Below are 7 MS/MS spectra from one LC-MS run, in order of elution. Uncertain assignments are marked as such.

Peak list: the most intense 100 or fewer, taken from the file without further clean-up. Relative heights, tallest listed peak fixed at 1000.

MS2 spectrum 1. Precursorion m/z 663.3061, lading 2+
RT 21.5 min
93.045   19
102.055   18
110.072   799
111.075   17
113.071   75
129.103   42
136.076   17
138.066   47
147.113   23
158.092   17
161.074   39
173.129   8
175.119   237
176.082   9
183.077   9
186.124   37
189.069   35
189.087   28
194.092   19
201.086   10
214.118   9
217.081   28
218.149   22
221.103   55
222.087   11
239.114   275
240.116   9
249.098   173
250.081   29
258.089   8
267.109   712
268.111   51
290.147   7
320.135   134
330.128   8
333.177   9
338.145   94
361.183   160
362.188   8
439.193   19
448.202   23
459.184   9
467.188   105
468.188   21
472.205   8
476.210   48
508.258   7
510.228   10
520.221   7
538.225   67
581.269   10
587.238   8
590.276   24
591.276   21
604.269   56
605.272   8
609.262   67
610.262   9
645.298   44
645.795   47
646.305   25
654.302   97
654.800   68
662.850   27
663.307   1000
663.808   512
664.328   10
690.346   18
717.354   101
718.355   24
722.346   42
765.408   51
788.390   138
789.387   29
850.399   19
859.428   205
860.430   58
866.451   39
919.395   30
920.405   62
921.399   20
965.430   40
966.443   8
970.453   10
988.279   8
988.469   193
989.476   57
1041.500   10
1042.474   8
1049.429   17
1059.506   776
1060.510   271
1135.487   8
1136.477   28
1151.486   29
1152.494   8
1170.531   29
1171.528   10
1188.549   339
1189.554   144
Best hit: no peptide assigned

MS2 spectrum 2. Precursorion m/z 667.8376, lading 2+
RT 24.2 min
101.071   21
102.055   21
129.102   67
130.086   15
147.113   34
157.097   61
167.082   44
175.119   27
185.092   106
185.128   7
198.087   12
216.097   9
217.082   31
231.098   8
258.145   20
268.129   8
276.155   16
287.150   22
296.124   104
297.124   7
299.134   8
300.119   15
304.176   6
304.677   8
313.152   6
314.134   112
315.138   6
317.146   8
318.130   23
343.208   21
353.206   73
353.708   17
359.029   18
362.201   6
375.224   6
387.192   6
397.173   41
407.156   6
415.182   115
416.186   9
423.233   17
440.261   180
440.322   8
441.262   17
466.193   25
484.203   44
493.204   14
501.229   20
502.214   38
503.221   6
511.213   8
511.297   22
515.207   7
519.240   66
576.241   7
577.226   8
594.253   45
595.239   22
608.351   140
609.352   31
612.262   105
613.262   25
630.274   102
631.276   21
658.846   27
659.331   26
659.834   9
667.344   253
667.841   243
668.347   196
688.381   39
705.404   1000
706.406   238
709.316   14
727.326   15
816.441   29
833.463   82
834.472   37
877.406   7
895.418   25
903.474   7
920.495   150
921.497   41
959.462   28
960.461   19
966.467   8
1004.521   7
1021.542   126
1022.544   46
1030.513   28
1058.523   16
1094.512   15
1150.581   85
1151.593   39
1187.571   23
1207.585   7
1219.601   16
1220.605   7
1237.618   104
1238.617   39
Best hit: unidentified

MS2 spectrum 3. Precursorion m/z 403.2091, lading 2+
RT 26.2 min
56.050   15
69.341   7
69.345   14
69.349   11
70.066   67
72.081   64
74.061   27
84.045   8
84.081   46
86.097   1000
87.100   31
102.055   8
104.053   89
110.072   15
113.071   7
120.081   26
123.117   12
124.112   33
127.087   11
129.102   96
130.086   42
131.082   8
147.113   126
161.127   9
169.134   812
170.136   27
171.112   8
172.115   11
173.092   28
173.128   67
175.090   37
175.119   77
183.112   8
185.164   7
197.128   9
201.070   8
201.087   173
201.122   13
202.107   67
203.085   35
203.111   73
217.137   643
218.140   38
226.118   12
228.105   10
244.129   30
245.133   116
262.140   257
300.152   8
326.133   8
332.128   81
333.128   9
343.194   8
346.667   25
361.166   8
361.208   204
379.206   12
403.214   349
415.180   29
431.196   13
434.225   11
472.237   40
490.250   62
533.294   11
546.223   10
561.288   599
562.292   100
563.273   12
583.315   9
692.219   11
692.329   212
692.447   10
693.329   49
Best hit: not identified

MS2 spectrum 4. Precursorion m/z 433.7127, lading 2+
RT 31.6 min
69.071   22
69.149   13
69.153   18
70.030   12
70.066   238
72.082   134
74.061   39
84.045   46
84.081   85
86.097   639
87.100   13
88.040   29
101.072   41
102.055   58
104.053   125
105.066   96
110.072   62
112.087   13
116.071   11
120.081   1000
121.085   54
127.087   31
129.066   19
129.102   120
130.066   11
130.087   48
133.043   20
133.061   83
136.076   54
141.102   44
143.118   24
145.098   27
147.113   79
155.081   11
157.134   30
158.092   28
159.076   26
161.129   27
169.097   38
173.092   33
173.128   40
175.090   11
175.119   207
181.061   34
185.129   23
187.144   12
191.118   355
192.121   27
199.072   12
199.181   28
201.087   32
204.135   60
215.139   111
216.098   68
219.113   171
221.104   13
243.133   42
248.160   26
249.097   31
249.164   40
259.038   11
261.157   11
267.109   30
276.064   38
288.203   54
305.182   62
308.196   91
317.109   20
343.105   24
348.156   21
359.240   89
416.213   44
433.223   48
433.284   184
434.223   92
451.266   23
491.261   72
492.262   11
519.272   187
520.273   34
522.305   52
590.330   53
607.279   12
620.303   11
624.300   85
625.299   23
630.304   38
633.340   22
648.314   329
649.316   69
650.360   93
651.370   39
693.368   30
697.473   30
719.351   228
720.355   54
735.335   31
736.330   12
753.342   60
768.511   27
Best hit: unassigned

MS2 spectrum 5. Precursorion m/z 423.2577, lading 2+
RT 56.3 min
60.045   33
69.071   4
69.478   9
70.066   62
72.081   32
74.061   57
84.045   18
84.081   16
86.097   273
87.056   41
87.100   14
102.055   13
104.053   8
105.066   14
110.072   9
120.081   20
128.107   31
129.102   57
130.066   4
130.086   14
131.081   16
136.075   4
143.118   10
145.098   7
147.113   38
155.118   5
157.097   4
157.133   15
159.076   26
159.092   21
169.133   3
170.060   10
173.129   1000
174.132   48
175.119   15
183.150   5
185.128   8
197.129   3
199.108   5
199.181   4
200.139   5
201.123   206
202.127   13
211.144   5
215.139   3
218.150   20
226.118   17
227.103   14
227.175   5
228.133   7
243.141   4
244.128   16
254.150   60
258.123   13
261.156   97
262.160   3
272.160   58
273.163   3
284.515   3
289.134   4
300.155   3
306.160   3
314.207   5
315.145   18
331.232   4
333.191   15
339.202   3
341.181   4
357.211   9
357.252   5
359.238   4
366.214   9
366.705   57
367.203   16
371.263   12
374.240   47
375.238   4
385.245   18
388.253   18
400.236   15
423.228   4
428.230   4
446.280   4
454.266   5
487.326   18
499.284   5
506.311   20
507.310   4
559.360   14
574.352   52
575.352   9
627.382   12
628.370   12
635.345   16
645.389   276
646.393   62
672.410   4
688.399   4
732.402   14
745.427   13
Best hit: unidentified

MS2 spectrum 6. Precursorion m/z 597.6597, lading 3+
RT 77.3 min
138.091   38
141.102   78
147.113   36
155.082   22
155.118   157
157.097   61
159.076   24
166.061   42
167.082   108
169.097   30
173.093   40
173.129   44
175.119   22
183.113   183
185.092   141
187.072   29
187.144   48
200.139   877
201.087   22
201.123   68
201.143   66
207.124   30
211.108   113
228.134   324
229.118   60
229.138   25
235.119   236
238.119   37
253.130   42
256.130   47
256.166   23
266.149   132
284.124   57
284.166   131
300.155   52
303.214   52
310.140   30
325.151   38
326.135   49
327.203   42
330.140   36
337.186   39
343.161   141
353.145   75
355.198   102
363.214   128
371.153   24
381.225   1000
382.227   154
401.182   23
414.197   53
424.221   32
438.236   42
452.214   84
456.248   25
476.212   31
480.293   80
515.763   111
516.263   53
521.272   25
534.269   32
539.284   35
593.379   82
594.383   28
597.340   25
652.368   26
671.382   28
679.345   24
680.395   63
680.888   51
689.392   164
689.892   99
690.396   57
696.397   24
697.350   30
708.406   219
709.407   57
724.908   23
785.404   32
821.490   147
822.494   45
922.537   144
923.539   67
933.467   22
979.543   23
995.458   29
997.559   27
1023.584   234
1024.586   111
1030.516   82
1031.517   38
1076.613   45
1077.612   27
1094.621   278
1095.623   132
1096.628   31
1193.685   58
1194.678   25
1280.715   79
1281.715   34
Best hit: not identified

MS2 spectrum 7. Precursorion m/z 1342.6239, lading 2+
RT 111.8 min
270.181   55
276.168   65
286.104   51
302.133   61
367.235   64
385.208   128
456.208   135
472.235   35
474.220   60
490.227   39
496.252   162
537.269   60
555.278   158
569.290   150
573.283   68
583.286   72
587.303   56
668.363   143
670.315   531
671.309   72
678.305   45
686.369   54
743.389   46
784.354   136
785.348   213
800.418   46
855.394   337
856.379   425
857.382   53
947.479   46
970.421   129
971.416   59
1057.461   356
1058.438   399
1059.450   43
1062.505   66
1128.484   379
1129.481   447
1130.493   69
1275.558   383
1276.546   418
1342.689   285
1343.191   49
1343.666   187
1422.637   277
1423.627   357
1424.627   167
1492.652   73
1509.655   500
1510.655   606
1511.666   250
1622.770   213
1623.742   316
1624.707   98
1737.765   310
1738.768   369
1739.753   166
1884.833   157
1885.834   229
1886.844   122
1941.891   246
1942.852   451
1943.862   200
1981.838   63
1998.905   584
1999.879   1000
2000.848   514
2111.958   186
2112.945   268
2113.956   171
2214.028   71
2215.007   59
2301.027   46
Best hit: not identified

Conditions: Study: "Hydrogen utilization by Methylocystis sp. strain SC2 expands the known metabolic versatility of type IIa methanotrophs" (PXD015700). Organism(s): Methylocystis hydrogenophila. Sample details: strain: SC2; material: cells. The digest was prepared with trypsin. Instrument of acquisition: Q Exactive.